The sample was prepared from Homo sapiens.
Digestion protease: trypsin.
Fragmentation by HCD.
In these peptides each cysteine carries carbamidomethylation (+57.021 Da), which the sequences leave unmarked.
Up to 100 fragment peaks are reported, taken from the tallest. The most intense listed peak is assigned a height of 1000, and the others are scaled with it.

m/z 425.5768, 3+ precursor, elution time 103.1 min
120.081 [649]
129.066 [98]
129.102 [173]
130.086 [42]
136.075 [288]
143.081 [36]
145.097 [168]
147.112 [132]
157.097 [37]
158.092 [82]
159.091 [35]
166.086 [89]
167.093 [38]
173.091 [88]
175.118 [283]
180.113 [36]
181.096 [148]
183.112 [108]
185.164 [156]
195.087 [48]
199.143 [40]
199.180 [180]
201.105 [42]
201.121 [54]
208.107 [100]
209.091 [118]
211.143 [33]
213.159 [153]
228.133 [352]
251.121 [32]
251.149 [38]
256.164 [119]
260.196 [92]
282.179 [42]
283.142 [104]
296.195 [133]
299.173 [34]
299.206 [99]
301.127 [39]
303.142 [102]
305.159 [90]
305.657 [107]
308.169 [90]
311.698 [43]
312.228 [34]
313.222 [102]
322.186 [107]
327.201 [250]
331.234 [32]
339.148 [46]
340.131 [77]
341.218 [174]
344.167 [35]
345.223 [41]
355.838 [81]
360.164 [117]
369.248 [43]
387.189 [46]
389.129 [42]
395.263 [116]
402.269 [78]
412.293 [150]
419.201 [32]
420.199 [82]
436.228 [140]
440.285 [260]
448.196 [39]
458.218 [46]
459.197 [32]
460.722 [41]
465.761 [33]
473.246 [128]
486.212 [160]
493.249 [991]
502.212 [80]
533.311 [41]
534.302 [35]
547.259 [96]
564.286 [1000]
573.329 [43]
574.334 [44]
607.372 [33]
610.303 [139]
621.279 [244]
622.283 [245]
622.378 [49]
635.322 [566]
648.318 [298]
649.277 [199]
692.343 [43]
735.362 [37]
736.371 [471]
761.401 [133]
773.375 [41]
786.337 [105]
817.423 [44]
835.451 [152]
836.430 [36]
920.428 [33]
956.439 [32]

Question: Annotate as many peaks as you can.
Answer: 175.118 (y1 +R) | 322.186 (y2 +F) | 436.228 (y3 +N) | 493.249 (y4 +G) | 564.286 (y5 +A) | 635.322 (y6 +A) | 736.371 (y7 +T) | 129.066 (b2 +AG) | 228.133 (b3 +V) | 327.201 (b4 +V) | 440.285 (b5 +L) | 158.092 (y1-NH3) | 305.159 (y2-NH3) | 419.201 (y3-NH3) | 547.259 (y5-NH3) | 817.423 (y8-H2O) | 465.761 (y9-H2O^2) | 299.206 (a4) | 412.293 (a5) | 129.102 (int. GV-CO) | 143.081 (int. AA) | 145.097 (int. TA-CO) | 157.097 (int. GV) | 173.091 (int. TA) | 183.112 (int. VT-H2O) | 185.164 (int. VL-CO) | 199.143 (int. VV) | 201.121 (int. VT) | 213.159 (int. VL) | 256.164 (int. GVV) | 312.228 (int. VVL) | 369.248 (int. GVVL) | 120.081 (imm. F)

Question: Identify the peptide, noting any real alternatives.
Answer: AGVVLVTAAGNFR
Confidence in the match: 0.99

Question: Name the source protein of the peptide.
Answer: Proprotein convertase subtilisin/kexin type 9 (PCSK9, Q8NBP7), residues 307 to 319.